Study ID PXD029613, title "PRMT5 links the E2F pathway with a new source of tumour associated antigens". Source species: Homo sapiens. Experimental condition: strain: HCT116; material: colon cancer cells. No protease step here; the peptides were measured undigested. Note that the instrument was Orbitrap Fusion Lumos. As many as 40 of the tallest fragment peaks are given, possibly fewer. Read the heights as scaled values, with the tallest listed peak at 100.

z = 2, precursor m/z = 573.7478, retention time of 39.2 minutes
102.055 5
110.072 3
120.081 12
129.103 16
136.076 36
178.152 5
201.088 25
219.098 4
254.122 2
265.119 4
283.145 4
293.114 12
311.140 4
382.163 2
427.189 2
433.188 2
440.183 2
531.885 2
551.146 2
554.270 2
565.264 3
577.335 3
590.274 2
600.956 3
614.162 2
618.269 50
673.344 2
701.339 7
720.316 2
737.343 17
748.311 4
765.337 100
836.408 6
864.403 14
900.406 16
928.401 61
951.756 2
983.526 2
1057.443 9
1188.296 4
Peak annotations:
- 219.098: y2+
- 382.163: y3+
- 433.188: b3+
- 618.269: b5+
- 765.337: b6+
- 928.401: b7+
- 1057.443: b8+
- 201.088: y2-H2O+
- 554.270: b5-CH4SO+
- 701.339: b6-CH4SO+
- 748.311: b6-NH3+
- 864.403: b7-CH4SO+
- 590.274: a5+
- 737.343: a6+
- 900.406: a7+
- 265.119: YE-CO internal
- 283.145: FY-CO internal
- 293.114: YE internal
- 311.140: FY internal
- 440.183: FYE internal
- 102.055: imm(E)
- 120.081: imm(F)
- 136.076: imm(Y)
Putative IDs:
1. REM[Oxidation]GQFYEA - high, 99%
Modifications: oxidation on M3
Mass error: -0.1 ppm
Intensity explained: 87%
Bond coverage: 5 of 8
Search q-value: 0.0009
Protein match: Up-regulator of cell proliferation (URGCP, Q8TCY9)